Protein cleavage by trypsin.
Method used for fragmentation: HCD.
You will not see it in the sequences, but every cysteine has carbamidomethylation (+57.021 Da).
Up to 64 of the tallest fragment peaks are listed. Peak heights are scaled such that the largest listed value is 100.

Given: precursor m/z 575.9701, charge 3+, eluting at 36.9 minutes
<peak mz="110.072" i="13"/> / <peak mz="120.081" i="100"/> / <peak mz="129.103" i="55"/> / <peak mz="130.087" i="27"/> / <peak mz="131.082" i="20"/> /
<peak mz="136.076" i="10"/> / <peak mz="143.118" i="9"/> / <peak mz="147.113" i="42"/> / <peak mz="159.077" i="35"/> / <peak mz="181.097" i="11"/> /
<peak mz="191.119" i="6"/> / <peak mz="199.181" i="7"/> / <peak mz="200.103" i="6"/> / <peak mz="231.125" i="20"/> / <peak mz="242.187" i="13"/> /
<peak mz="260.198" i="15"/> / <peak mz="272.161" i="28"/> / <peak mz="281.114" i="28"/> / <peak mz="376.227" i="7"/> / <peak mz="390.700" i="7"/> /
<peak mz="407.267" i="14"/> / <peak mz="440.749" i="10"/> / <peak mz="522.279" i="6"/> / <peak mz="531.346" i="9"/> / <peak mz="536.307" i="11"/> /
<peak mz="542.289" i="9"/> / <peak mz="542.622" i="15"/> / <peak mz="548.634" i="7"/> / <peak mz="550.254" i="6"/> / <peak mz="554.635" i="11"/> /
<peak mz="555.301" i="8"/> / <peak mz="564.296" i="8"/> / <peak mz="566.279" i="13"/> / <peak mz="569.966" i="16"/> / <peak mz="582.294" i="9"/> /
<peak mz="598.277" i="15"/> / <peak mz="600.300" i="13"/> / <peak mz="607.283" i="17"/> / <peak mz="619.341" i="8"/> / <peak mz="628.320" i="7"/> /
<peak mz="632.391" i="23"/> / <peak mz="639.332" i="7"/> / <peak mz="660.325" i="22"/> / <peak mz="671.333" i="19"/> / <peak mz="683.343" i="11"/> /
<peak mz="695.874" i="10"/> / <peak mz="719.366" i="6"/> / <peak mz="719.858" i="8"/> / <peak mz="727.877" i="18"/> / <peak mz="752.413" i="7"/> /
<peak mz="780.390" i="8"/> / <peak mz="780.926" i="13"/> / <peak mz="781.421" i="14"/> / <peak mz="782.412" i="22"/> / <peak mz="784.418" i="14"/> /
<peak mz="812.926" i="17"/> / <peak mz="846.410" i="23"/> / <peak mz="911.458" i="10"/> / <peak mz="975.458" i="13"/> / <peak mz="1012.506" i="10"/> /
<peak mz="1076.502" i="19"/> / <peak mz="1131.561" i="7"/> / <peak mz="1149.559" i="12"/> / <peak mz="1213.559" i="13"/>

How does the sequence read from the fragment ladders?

Charge 3+ and m/z 575.9701 put the neutral mass of the precursor at 1724.888 Da.

y fragments, read from the C-terminus, starting with one water and one proton (19.018):
y1 147.113: +128.095 = K
y2 260.198: +113.085 = L/I
y3 407.267: +147.069 = F
y4 536.307: +129.040 = E
y5 683.343: +147.036 = M(+15.99)
y6 846.410: +163.067 = Y
y7 975.458: +129.048 = E
y8 1076.502: +101.044 = T
y9 1213.559: +137.057 = H
MH+ exceeds the last y ion by 512.34, corresponding to unidentified residues

b series (read from the N-terminus; start 1.007, a proton):
b2 159.077: +158.070 = a gap that may be A + S, or G + T (this step gives no order)
b3 272.161: +113.084 = L/I

Across the two ladders, b 272.161 to the complement of y 1213.559: 241.18 = a gap that may be K + L/I (this step gives no order)

Sequence with mass gaps: [158.070]L[241.18]HTEYM[Oxidation]EFLK. Mass does not tell L from I, so L stands for either.

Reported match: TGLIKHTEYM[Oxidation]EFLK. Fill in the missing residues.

The gap of 158.070 is TG, calculated 158.069.
The gap of 241.18 is IK, calculated 241.179.
Total: 1724.881 Da calculated, 1724.888 Da from the precursor.

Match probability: 0.99
Peak annotations:
y1: 147.11
y2: 260.20
y3: 407.27
y4: 536.31
y5: 683.34
y6: 846.41
y7: 975.46
y8: 1076.50
y9: 1213.56
y9^2: 607.28
y10^2: 671.33
y11^2: 727.88
y12^2: 784.42
y13^2: 812.93
y13^3: 542.29
b2: 159.08
b3: 272.16
b7^2: 376.23
b8^2: 440.75
b9^2: 522.28
b11^2: 660.33
y1-18: 129.10
y1-17: 130.09
y2-18: 242.19
y6-64: 782.41
y7-64: 911.46
y8-64: 1012.51
y9-64: 1149.56
y9-18^2: 598.28
y10-64^2: 639.33
y11-64^2: 695.87
y11-17^2: 719.37
y12-64^2: 752.41
y13-64^2: 780.93
b6-18: 632.39
a2: 131.08
parent-64^3: 554.64
parent-18^3: 569.97
imm. H: 110.07
imm. F: 120.08
imm. Y: 136.08
y13^3 13C: 542.62
y13-64^2 13C: 781.42